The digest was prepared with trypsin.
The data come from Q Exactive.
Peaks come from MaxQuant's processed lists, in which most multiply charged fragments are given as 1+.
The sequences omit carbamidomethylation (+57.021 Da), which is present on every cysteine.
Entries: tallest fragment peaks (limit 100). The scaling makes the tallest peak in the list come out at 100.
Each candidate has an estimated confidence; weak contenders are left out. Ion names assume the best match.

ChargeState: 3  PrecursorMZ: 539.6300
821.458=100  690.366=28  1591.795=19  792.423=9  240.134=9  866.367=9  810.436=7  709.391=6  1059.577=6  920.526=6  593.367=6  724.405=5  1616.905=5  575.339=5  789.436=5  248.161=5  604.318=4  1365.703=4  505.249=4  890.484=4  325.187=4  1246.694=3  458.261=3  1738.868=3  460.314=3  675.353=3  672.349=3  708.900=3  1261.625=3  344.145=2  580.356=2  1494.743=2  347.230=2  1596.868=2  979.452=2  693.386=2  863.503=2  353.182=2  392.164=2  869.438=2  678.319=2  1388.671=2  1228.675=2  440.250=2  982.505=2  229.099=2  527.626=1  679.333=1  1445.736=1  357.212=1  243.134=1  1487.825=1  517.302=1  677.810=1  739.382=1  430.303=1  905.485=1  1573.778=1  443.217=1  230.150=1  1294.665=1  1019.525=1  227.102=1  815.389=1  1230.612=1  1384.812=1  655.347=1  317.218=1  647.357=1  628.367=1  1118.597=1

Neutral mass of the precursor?
1615.868 Da [(m/z − 1.00728) × 3].

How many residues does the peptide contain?
A total of 15 residues.

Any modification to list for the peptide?
No, there is none to report.

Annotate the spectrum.
248.161 -> y2, 347.230 -> y3, 460.314 -> y4, 575.339 -> y5, 690.366 -> y6, 789.436 -> y7, 890.484 -> y8, 1019.525 -> y9, 1118.597 -> y10, 1246.694 -> y11, 708.900 -> y13^2, 1487.825 -> y14, 230.150 -> y2-18, 672.349 -> y6-18, 1228.675 -> y11-18, 353.182 -> b4-18, 709.391 -> b7-18, 810.436 -> b8-18, 344.145 -> DDL internal, 357.212 -> KVE internal, 443.217 -> VDDL internal, 458.261 -> KVET internal

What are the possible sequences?
EAGIKVETVDDLVTK (99%)

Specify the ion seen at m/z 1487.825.
The peak at m/z 1487.825 is the ion y14, which here means the last 14 residues (AGIKVETVDDLVTK), charge 1+.